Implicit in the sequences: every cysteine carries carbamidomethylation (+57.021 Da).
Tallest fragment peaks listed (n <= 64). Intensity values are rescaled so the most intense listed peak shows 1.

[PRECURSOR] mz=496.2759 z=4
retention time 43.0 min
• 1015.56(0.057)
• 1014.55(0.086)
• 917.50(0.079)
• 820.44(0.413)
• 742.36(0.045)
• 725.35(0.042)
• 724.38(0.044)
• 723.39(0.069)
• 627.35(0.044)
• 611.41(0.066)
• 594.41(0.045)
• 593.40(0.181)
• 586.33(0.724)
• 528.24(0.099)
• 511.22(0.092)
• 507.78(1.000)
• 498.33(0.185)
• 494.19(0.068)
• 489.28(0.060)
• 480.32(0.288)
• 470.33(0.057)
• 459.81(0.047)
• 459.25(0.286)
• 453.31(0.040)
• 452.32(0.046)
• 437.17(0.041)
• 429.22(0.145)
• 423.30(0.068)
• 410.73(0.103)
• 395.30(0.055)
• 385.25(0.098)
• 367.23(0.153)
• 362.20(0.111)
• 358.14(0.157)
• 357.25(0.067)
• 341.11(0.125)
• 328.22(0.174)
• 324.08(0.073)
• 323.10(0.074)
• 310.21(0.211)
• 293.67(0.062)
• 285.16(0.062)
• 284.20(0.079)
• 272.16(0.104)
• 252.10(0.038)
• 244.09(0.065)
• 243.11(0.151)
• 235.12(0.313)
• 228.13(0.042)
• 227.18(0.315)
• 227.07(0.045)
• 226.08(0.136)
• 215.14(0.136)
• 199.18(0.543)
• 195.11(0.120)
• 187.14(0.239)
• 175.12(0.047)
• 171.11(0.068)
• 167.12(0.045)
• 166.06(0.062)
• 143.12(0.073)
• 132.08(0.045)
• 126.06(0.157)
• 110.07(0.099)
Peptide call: ILTLGLNQDPPPHPSNLR
Match confidence: 0.99
Next best: -
Chemical formula: C88H144N26O26; Monoisotopic mass: 1981.0745 Da; Cleavages seen: 11 of 17; Protein: Rabenosyn-5 (RBSN, Q9H1K0); Location: 336-353; Observed mass: 1981.074 Da; Order taken from the database: L4-G5, N7-D9, S15-L17
Matched peaks:
110.07 Imm-H
143.12 internal LG-CO
167.12 internal PP-CO
171.11 internal LG
175.12 y1
187.14 internal LT-CO
195.11 internal PP
199.18 a2
215.14 internal LT
227.18 b2
228.13 internal LN
235.12 internal PH
243.11 internal NQ
244.09 internal QD
272.16 internal TLG
284.20 internal LGL
285.16 y5-NH3++
293.67 y5++
310.21 b3-H2O
328.22 b3
358.14 internal NQD
362.20 y6++
385.25 internal LTLG
410.73 y7++
423.30 b4-H2O
429.22 internal PPPH
459.25 y8++
470.33 a5
480.32 b5-H2O
489.28 y4
498.33 b5
507.78 y9++
586.33 y5
593.40 b6-H2O
611.41 b6
723.39 y6
820.44 y7
917.50 y8
1014.55 y9

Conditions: Organism of origin: Homo sapiens. Proteins were proteolysed with trypsin. Fragmented using HCD.